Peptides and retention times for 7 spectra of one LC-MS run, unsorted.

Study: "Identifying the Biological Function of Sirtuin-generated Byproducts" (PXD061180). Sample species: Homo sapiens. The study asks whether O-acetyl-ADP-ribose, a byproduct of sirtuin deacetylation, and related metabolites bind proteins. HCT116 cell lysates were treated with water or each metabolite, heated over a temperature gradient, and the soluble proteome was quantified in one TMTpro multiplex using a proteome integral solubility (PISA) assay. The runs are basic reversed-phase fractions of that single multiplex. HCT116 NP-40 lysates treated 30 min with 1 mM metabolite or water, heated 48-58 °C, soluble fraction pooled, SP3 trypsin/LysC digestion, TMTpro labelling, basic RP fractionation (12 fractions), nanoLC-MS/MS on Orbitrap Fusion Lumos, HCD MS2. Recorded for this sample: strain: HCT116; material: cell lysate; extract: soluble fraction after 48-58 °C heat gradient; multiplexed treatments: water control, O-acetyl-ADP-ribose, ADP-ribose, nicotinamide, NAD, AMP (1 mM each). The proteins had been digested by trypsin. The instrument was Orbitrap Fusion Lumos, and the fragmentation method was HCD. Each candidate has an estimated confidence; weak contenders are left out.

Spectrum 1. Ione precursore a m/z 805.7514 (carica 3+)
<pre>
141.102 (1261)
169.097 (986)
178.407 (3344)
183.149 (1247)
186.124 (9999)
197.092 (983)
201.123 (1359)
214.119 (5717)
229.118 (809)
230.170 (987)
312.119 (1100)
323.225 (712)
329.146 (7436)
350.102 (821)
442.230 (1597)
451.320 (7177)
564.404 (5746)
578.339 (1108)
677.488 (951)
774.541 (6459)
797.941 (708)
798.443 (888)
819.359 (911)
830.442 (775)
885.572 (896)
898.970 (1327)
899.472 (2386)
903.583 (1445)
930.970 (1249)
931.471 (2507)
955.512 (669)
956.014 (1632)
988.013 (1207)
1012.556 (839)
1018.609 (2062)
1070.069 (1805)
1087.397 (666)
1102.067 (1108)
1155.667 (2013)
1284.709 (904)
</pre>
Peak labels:
451.320	y1
564.404	y2
677.488	y3
774.541	y4
903.583	y5
1018.609	y6
1155.667	y7
578.339	y7 2+
1284.709	y8
930.970	y13 2+
214.119	b2
329.146	b3
442.230	b4
885.572	y5-H2O
898.970	y13-CH4SO 2+
197.092	b2-NH3
312.119	b3-NH3
186.124	a2
201.123	internal LS
229.118	internal DL
350.102	internal SDM[Oxidation]
899.472	y13-CH4SO 2+ isotope
931.471	y13 2+ isotope
Leading candidate: NVDLLSDM[Oxidation]VQEHDEPILK[TMTpro] - firm
RT (min): 50.3

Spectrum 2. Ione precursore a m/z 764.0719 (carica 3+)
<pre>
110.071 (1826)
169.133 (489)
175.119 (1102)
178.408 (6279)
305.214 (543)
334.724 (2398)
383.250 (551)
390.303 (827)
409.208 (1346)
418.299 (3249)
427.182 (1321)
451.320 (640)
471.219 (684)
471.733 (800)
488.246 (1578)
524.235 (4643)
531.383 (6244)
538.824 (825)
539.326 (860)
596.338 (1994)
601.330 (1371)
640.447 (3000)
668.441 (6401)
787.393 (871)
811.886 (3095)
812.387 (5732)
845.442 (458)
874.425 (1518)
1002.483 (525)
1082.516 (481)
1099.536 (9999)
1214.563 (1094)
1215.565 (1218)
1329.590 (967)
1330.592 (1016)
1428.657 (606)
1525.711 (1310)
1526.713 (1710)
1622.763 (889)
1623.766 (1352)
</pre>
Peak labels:
175.119	y1
488.246	y4
601.330	y5
787.393	y7
874.425	y8
1002.483	y9
1099.536	y10
1214.563	y11
1329.590	y12
1428.657	y13
1525.711	y14
1622.763	y15
811.886	y15 2+
418.299	b1
531.383	b2
668.441	b3
334.724	b3 2+
383.250	b4 2+
538.824	b7 2+
596.338	b8 2+
845.442	b13 2+
471.219	y4-NH3
1082.516	y10-NH3
390.303	a1
640.447	a3
409.208	internal PPVD
427.182	internal PVDD
524.235	internal PPVDD
110.071	imm H
305.214	tag ion
539.326	b7 2+ isotope
812.387	y15 2+ isotope
1215.565	y11 isotope
1330.592	y12 isotope
1526.713	y14 isotope
1623.766	y15 isotope
Leading candidate: [TMTpro]-ILHPPVDDPQSGELPSER - firm
RT (min): 31.6

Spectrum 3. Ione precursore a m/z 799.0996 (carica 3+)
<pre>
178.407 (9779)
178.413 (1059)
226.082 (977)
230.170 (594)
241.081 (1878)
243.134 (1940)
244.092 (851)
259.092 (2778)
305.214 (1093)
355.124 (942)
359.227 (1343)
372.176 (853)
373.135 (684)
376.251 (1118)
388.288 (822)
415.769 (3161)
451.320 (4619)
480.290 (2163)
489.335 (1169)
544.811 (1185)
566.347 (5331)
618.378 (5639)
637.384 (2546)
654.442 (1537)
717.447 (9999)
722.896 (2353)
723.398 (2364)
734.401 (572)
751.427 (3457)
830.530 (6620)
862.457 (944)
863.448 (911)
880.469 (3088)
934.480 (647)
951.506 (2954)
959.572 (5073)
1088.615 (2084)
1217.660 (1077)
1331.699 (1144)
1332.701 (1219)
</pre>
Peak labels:
451.320	y1
566.347	y2
637.384	y3
751.427	y4
880.469	y5
951.506	y6
376.251	b1
489.335	b2
618.378	b3
717.447	b4
830.530	b5
959.572	b6
1088.615	b7
1217.660	b8
1331.699	b9
734.401	y4-NH3
862.457	y5-H2O
863.448	y5-NH3
934.480	y6-NH3
226.082	internal EN-H2O
241.081	internal EE-H2O
243.134	internal LE
244.092	internal EN
259.092	internal EE
355.124	internal EEN-H2O
372.176	internal LEE
373.135	internal EEN
305.214	tag ion
1332.701	b9 isotope
Leading candidate: [TMTpro]-ALEVLEEENLAENADK[TMTpro] - firm
RT (min): 70.3

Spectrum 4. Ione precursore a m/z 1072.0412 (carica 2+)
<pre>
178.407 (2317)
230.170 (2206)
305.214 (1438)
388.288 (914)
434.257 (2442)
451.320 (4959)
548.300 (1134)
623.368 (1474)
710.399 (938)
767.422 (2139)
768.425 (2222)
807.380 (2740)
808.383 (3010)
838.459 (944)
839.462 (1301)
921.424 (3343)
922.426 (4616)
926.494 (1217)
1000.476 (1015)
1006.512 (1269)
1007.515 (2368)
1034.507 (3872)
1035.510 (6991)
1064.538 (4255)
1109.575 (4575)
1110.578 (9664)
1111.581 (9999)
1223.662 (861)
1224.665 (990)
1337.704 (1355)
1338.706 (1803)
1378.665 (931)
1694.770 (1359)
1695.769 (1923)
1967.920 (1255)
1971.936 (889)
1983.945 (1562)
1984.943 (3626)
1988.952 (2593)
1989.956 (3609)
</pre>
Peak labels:
451.320	y1
623.368	y3
710.399	y4
767.422	y5
838.459	y6
1109.575	y9
434.257	b1
548.300	b2
807.380	b5
921.424	b6
1034.507	b7
1006.512	a7
305.214	tag ion
Leading candidate: [TMTpro]-ENGSDNLPSSAGSGDK[TMTpro] - firm
RT (min): 11.7

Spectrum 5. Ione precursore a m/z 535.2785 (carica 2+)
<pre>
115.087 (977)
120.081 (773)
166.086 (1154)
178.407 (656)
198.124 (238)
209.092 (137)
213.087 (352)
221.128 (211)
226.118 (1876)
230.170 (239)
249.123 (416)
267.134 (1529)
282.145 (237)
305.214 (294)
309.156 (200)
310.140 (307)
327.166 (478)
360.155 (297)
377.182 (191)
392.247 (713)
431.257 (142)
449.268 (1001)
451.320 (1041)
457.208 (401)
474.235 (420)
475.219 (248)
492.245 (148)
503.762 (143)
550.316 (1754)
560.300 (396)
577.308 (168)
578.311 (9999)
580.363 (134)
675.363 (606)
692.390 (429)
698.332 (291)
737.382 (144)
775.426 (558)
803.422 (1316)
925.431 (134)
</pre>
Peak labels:
166.086	y1
267.134	y2
492.245	y4
392.247	b1
449.268	b2
578.311	b3
675.363	b4
803.422	b5
249.123	y2-H2O
377.182	y3-H2O
474.235	y4-H2O
475.219	y4-NH3
431.257	b2-H2O
560.300	b3-H2O
550.316	a3
775.426	a5
198.124	internal PQ-CO
226.118	internal PQ
309.156	internal PQT-H2O
327.166	internal PQT
120.081	imm F
305.214	tag ion
Leading candidate: [TMTpro]-SGEPQTF - firm
RT (min): 15.8

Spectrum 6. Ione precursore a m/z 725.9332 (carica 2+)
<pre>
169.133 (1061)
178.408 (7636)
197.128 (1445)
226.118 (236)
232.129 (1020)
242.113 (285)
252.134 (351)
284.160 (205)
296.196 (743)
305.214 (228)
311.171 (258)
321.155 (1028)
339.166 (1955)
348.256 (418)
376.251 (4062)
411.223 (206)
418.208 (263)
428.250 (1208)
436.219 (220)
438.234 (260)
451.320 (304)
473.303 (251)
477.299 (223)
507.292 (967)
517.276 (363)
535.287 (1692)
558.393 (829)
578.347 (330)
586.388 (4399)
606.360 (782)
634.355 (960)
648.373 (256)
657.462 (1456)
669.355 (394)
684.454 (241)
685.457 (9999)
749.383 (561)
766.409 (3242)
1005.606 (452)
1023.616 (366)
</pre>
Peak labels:
232.129	y2
428.250	y4
669.355	y7
766.409	y8
376.251	b1
473.303	b2
586.388	b3
685.457	b4
1023.616	b8
411.223	y4-NH3
749.383	y8-NH3
1005.606	b8-H2O
348.256	a1
558.393	a3
657.462	a4
169.133	internal VP-CO
197.128	internal VP
242.113	internal PGS
252.134	internal PPG
284.160	internal SPV
296.196	internal PVV
339.166	internal PPGS
436.219	internal PPGSP
438.234	internal PGSPV
535.287	internal PPGSPV
305.214	tag ion
Leading candidate: [TMTpro]-APLVPPGSPVVN - firm
RT (min): 55.2

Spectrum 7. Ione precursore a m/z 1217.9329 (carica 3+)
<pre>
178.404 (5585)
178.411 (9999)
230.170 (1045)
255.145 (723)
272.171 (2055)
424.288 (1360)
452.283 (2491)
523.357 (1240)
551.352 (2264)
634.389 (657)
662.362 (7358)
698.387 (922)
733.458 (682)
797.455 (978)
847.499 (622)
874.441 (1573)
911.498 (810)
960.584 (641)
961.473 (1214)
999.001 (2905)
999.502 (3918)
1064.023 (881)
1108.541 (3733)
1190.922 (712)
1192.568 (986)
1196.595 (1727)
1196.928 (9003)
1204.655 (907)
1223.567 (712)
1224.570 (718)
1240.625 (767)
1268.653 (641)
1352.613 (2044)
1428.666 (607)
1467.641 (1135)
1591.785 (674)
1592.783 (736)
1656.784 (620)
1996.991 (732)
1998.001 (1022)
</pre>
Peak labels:
272.171	y2
662.362	y6
874.441	y8
961.473	y9
1108.541	y10
1223.567	y11
1352.613	y12
1467.641	y13
1996.991	y15
999.001	y15 2+
1192.568	y18 2+
452.283	b1
551.352	b2
698.387	b3
797.455	b4
911.498	b5
1268.653	b8
255.145	y2-NH3
634.389	b3-CH4SO
733.458	b4-CH4SO
847.499	b5-CH4SO
960.584	b6-CH4SO
1204.655	b8-CH4SO
1591.785	b11-CH4SO
424.288	a1
523.357	a2
1196.595	precursor-CH4SO 3+
999.502	y15 2+ isotope
1224.570	y11 isotope
1592.783	b11-CH4SO isotope
1998.001	y15 isotope
Leading candidate: [TMTpro]-FVM[Oxidation]VNLEDEEEPK[TMTpro]DEDFSPDGGYIPR - firm
RT (min): 72.2